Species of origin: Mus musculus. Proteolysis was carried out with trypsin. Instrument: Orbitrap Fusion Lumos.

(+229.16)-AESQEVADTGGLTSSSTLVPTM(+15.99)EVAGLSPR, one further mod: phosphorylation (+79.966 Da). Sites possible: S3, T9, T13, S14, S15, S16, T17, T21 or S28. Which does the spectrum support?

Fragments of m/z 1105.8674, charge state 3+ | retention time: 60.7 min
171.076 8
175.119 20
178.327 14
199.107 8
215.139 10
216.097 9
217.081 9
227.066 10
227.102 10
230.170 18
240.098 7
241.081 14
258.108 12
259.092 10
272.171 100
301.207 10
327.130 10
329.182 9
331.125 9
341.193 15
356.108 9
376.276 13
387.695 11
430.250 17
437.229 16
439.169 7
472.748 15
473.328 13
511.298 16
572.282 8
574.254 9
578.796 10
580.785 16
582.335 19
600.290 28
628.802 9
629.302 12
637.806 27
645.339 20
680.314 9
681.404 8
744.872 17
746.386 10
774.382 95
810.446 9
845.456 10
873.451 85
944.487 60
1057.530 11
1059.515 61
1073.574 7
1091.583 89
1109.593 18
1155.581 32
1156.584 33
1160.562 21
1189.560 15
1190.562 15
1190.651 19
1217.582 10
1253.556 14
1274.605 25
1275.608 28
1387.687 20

The modification is located at S28, i.e. (+229.16)-AESQEVADTGGLTSSSTLVPTM(+15.99)EVAGLS(+79.97)PR. The modification must be on S28, not on T21, to fit y(3) at 439.169 and y(6) at 680.314. Ion evidence (y(3) at 439.169, y(6) at 680.314 and y(11) at 1253.556) fits S28, not T17. The ion evidence from y(3) at 439.169, y(6) at 680.314 and y(11) at 1253.556 matches a modified S28 and not a modification on S16.

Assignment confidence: secure
Ions assigned: 175.119 = y(1) | 199.107 = internal-PT | 215.139 = internal-LT | 216.097 = internal-SQ | 217.081 = internal-ES | 230.170 = whole tag | 240.098 = internal-QE-H2O | 258.108 = internal-QE | 272.171 = y(2) | 301.207 = b(1) | 329.182 = internal-TGGL | 331.125 = internal-DTGG | 341.193 = y(3)-H3PO4 | 430.250 = b(2) | 439.169 = y(3) | 511.298 = y(5)-H3PO4 | 574.254 = internal-PTM(+15.99)EV | 582.335 = y(6)-H3PO4 | 645.339 = b(4) | 680.314 = y(6) | 681.404 = y(7)-H3PO4 | 746.386 = a(5) | 774.382 = b(5) | 810.446 = y(8)-H3PO4 | 845.456 = a(6) | 873.451 = b(6) | 944.487 = b(7) | 1059.515 = b(8) | 1155.581 = y(11)-H3PO4 | 1156.584 = y(11)-H3PO4 isotope | 1160.562 = b(9) | 1189.560 = y(11)-CH4SO | 1190.562 = y(11)-CH4SO isotope | 1217.582 = b(10) | 1253.556 = y(11) | 1274.605 = b(11) | 1275.608 = b(11) isotope | 1387.687 = b(12)